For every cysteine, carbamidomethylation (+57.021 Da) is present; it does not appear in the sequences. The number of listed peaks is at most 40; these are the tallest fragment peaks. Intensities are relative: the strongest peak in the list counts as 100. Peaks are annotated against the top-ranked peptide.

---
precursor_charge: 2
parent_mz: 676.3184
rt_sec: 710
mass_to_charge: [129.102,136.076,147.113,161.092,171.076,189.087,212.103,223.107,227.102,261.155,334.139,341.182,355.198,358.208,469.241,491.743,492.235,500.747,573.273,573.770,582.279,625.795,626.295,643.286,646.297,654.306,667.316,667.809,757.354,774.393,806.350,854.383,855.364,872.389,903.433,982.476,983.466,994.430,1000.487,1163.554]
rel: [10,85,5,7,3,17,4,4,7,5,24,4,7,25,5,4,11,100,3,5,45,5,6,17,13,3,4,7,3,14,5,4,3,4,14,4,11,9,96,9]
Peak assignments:
147.113 → y1
261.155 → y2
358.208 → y3
646.297 → y5
774.393 → y6
903.433 → y7
1000.487 → y8
500.747 → y8++
1163.554 → y9
582.279 → y9++
625.795 → y10++
189.087 → b2
994.430 → b8
129.102 → y1-H2O
341.182 → y3-NH3
469.241 → y4-NH3
982.476 → y8-H2O
983.466 → y8-NH3
491.743 → y8-H2O++
492.235 → y8-NH3++
573.273 → y9-H2O++
573.770 → y9-NH3++
171.076 → b2-H2O
334.139 → b3-H2O
161.092 → a2
667.316 → precursor-H2O++
667.809 → precursor-NH3++
212.103 → int PN
227.102 → int PE
355.198 → int PEK
643.286 → int PEKCQ
136.076 → Y immonium
626.295 → y10++ iso1
Possible sequences:
* TSYPEKCQPNK (very strong)
Elemental formula: C57H90N16O20S
Monoisotopic mass: 1350.6238 Da
Bond coverage: 9 of 10
Precursor neutral mass: 1350.622 Da
Stretches of unproven order: C7-Q8

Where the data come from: The sample: run type: standard. Ions fragmented via HCD. Origin: chemical peptide synthesis.